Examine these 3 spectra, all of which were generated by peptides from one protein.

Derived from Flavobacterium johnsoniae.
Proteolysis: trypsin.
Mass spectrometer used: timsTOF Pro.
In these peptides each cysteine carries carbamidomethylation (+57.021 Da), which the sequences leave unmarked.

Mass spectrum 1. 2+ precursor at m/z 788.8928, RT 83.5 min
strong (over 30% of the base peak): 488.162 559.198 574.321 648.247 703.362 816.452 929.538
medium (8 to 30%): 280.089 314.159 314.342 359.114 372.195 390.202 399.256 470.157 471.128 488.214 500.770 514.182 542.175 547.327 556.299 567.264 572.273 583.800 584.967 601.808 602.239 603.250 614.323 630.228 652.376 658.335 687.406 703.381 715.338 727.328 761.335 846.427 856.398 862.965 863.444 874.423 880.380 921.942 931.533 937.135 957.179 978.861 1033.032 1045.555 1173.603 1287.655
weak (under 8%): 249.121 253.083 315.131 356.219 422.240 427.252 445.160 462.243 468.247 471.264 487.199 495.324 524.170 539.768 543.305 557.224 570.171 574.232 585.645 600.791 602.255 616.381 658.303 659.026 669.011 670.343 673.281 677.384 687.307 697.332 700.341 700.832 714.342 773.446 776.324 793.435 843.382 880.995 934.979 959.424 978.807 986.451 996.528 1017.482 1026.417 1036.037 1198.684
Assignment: ALELFELIDENEAA [0.99]
Annotation:
- 648.247: y6
- 761.335: y7
- 874.423: y8
- 427.252: b4
- 574.321: b5
- 703.362: b6
- 816.452: b7
- 929.538: b8
- 1173.603: b10
- 1287.655: b11
- 630.228: y6-H2O
- 856.398: y8-H2O
- 315.131: int. NEA
- 356.219: int. LEL
- 372.195: int. ELF-H2O
- 390.202: int. ELF
- 488.162: int. DENE

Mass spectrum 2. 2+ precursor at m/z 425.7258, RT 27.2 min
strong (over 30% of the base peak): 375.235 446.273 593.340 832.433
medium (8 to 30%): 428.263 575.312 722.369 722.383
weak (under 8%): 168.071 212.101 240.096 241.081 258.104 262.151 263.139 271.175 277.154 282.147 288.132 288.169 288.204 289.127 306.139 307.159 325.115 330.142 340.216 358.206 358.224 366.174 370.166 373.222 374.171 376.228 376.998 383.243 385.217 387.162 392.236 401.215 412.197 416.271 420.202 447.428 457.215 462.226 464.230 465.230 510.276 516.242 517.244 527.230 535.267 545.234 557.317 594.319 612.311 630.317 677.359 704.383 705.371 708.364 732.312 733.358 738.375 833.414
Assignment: QEFASLR [0.99]
Annotation:
- 288.204: y2
- 375.235: y3
- 446.273: y4
- 593.340: y5
- 722.383: y6
- 271.175: y2-NH3
- 358.206: y3-NH3
- 428.263: y4-H2O
- 288.169: y5-H2O++
- 240.096: b2-H2O
- 241.081: b2-NH3
- 387.162: b3-H2O
- 545.234: b5-H2O

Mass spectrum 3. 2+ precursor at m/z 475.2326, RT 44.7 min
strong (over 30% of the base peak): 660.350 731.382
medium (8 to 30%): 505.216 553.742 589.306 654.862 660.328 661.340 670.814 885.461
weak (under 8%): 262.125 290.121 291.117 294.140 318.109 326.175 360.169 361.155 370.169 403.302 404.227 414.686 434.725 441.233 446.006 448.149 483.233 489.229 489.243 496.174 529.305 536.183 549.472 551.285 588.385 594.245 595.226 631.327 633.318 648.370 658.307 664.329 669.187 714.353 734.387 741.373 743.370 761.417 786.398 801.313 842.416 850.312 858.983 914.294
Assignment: AM[Oxidation]AAWLDR [0.90]
Annotation:
- 589.306: y4
- 660.350: y5
- 731.382: y6
- 290.121: b3
- 361.155: b4
- 660.328: b6
- 714.353: y6-NH3
- 483.233: b5-CH4SO
- 262.125: a3

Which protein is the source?
Ferritin (SAMN05444388_109126, A0A1M5S586).

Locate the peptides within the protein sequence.
AMAAWLDR (35-42), QEFASLR (87-93), ALELFELIDENEAA (146-159).

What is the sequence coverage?
The protein has 172 residues and they cover 29 of them (17%).